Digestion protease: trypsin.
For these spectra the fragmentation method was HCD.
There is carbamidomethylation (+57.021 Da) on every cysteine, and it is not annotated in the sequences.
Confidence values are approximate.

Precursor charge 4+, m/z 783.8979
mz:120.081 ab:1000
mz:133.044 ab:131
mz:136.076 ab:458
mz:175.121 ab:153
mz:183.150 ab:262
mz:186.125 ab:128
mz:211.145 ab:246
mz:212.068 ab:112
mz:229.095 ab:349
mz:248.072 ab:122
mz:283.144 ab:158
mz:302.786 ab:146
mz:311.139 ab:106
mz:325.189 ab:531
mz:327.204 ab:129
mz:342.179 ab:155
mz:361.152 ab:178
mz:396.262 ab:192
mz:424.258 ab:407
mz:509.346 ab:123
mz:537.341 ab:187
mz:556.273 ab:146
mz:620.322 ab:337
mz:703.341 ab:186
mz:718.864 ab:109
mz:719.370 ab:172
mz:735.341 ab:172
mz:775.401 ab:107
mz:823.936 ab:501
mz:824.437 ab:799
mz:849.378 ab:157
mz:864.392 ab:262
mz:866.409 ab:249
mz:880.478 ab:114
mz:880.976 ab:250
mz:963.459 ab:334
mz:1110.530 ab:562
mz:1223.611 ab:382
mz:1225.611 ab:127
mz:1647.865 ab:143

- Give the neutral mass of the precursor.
  From (m/z − 1.00728) × 4 we get 3131.562 Da.

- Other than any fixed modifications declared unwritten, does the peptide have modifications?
  No, there is none to report.

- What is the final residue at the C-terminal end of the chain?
  Arginine [R].

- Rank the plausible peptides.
  NNIDVFYFSCLIPLNVLFVEDGKMER
Conf.: 99%
Alternative assignments: none close

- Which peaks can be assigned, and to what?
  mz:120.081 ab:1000 immonium F
mz:133.044 ab:131 immonium C(cam)
mz:136.076 ab:458 immonium Y
mz:175.121 ab:153 y1+
mz:183.150 ab:262 IP-CO internal
mz:186.125 ab:128 GK internal
mz:211.145 ab:246 IP internal
mz:212.068 ab:112 b2-NH3+
mz:229.095 ab:349 b2+
mz:248.072 ab:122 SC internal
mz:283.144 ab:158 FY-CO internal
mz:302.786 ab:146 none
mz:311.139 ab:106 FY internal
mz:325.189 ab:531 PLN internal
mz:327.204 ab:129 LNV internal
mz:342.179 ab:155 b3+
mz:361.152 ab:178 SCL internal
mz:396.262 ab:192 none
mz:424.258 ab:407 PLNV internal
mz:509.346 ab:123 none
mz:537.341 ab:187 PLNVL internal
mz:556.273 ab:146 b5+
mz:620.322 ab:337 y5+
mz:703.341 ab:186 b6+
mz:718.864 ab:109 y12++
mz:719.370 ab:172 y12++ isotope
mz:735.341 ab:172 y6+
mz:775.401 ab:107 y13++
mz:823.936 ab:501 y14++
mz:824.437 ab:799 y14++ isotope
mz:849.378 ab:157 b7-NH3+
mz:864.392 ab:262 y7+
mz:866.409 ab:249 b7+
mz:880.478 ab:114 y15++
mz:880.976 ab:250 none
mz:963.459 ab:334 y8+
mz:1110.530 ab:562 y9+
mz:1223.611 ab:382 y10+
mz:1225.611 ab:127 none
mz:1647.865 ab:143 none

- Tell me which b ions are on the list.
  b2, b3, b5, b6 and b7.